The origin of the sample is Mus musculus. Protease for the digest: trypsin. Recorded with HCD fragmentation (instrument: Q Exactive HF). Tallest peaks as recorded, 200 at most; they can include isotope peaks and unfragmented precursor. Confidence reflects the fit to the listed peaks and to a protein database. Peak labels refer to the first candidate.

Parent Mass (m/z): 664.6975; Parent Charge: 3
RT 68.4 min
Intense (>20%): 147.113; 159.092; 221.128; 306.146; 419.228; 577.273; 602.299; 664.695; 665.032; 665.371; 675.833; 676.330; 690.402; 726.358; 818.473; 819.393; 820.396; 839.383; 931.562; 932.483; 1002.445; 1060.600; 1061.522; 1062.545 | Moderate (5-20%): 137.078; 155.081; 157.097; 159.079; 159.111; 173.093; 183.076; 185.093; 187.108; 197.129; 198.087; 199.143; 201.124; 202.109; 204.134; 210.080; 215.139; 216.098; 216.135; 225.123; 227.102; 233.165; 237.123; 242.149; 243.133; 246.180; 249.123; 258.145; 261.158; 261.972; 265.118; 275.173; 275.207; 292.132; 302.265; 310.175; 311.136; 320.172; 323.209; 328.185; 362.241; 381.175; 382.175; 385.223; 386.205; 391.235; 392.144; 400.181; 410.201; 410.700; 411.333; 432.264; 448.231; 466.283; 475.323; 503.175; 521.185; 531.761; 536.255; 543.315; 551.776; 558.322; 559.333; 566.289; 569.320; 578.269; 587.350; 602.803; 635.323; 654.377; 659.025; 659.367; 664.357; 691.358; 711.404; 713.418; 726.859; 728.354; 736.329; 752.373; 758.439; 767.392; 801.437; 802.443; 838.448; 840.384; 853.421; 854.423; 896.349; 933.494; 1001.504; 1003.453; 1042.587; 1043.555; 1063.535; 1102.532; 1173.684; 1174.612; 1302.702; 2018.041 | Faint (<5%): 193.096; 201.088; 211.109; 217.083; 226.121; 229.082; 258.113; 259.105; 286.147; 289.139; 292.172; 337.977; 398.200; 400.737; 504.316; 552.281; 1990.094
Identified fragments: 147.113 y1 | 275.207 y2 | 362.241 y3 | 475.323 y4 | 818.473 y7 | 931.562 y8 | 466.283 y8(2+) | 1060.600 y9 | 1173.684 y10 | 587.350 y10(2+) | 320.172 b3 | 448.231 b4 | 577.273 b5 | 289.139 b5(2+) | 819.393 b7 | 410.201 b7(2+) | 932.483 b8 | 1061.522 b9 | 1174.612 b10 | 801.437 y7-NH3 | 400.737 y7-H2O(2+) | 1042.587 y9-H2O | 292.172 a3 | 659.025 parent-NH3(3+) | 664.695 parent(3+) | 665.032 parent(3+) 13C | 665.371 parent(3+) 13C2 | 802.443 y7-NH3 13C | 820.396 b7 13C | 933.494 b8 13C
Interpretation: [+26.0157]-HGVQELEIELQSQLSKK, 85%; alternatively something unlisted, 15%
Calculated mass: 1991.0688 Da
Error: +1.0 ppm
Explained intensity: 37%
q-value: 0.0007
Protein: Keratin, type I cytoskeletal 9 (KRT9, P35527)
Protein positions: 375-391
Neutral mass: 1991.071 Da